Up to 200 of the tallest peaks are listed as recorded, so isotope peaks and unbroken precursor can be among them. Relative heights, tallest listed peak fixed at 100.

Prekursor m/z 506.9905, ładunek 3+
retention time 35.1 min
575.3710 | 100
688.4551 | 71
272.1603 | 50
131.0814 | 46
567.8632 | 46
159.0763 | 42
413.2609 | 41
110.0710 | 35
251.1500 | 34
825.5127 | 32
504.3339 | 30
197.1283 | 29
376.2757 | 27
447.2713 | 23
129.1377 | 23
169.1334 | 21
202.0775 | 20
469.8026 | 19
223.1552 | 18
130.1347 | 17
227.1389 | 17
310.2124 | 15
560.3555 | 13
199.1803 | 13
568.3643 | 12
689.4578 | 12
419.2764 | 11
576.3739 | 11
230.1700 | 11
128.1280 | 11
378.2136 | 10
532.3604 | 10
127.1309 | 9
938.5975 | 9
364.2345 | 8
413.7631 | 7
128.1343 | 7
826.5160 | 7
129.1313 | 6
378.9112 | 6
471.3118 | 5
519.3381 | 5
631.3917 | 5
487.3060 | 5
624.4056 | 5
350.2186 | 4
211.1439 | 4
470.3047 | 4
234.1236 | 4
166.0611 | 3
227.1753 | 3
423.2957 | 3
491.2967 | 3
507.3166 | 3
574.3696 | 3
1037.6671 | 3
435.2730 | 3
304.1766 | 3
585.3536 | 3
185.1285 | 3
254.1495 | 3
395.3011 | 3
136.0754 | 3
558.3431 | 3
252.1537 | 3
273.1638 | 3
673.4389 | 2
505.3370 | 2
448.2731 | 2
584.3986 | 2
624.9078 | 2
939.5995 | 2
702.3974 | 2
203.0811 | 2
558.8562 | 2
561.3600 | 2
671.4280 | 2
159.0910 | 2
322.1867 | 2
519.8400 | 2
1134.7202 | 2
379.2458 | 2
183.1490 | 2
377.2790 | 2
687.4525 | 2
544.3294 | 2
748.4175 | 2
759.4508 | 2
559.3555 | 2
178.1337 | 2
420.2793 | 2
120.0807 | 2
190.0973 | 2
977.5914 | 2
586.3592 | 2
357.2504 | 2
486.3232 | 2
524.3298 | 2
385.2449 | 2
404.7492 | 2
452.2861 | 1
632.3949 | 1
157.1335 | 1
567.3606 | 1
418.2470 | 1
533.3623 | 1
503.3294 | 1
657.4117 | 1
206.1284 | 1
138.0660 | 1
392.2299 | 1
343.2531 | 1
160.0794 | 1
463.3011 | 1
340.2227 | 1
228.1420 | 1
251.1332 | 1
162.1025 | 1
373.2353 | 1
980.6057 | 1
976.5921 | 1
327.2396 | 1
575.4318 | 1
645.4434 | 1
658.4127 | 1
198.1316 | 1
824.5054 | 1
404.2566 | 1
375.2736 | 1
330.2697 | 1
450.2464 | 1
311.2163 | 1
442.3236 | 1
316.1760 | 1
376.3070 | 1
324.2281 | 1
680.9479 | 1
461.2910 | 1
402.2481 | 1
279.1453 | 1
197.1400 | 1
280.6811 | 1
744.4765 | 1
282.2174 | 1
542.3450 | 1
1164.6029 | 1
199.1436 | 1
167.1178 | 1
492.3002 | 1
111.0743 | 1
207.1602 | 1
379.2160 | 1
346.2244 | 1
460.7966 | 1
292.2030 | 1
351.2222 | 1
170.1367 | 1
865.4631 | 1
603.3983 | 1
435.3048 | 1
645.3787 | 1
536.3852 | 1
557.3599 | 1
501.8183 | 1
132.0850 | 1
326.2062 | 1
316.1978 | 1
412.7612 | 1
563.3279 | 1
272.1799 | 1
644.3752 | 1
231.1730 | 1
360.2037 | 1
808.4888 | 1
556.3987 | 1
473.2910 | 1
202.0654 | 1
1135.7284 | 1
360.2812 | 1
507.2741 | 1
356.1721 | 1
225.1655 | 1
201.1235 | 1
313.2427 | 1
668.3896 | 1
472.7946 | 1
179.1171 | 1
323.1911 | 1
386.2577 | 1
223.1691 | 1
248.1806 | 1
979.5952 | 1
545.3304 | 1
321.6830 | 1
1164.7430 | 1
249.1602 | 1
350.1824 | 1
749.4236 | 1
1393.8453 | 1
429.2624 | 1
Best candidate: SALLPVLHLAQK[TMT6plex]
Estimated probability: 50%
Other contenders: SALIPVLHLAQK[TMT6plex] - 50%
Ion assignments for the first candidate:
ion	m/z
imm H	110.0710
imm H M+1	111.0743
reporter	127.1309
reporter	128.1280
reporter	128.1343
reporter	129.1313
reporter	129.1377
reporter	130.1347
internal-AL-CO	157.1335
b2	159.0763
b2 M+1	160.0794
internal-PV-CO	169.1334
internal-PV-CO M+1	170.1367
internal-LP-CO	183.1490
internal-AL	185.1285
internal-PV	197.1283
internal-PV M+1	198.1316
internal-LL-CO	199.1803
internal-LP	211.1439
internal-LH-CO	223.1552
internal-LL	227.1753
intact tag	230.1700
intact tag M+1	231.1730
internal-LH	251.1500
internal-LH M+1	252.1537
b3-H2O	254.1495
b3	272.1603
b3 M+1	273.1638
internal-LPV	310.2124
internal-LPV M+1	311.2163
internal-HLA	322.1867
internal-HLA M+1	323.1911
internal-LLP	324.2281
internal-VLH	350.2186
internal-VLH M+1	351.2222
a4	357.2504
internal-LHL	364.2345
y1	376.2757
y1 M+1	377.2790
b4	385.2449
y5-NH3²⁺	404.7492
y5²⁺	413.2609
y5²⁺ M+1	413.7631
internal-LLPV	423.2957
internal-LHLA	435.2730
internal-PVLH	447.2713
internal-PVLH M+1	448.2731
internal-HLAQ	450.2464
y6-NH3²⁺	461.2910
internal-VLHL	463.3011
y6²⁺	469.8026
y6²⁺ M+1	470.3047
b9²⁺	472.7946
y2-H2O	486.3232
y2-NH3	487.3060
y2	504.3339
y2 M+1	505.3370
y7²⁺	519.3381
y7²⁺ M+1	519.8400
y3-H2O	557.3599
y3-NH3	558.3431
internal-PVLHL	560.3555
internal-PVLHL M+1	561.3600
y8²⁺	567.8632
y8²⁺ M+1	568.3643
y3	575.3710
y3 M+1	576.3739
y9²⁺	624.4056
y9²⁺ M+1	624.9078
internal-PVLHLA	631.3917
internal-PVLHLA M+1	632.3949
y4-NH3	671.4280
y10²⁺	680.9479
y4	688.4551
y4 M+1	689.4578
y5-NH3	808.4888
y5	825.5127
y5 M+1	826.5160
y6	938.5975
y6 M+1	939.5995
y7	1037.6671
y8	1134.7202
y8 M+1	1135.7284

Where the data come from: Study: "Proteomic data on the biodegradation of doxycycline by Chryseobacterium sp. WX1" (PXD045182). Sampled organism(s): Chryseobacterium sp. P567. The sample: strain: WX1; material: cells; time: 24 h; medium: doxycycline degradation medium. Protein cleavage by trypsin. Fragmentation by HCD; spectra measured on Orbitrap Exploris 480.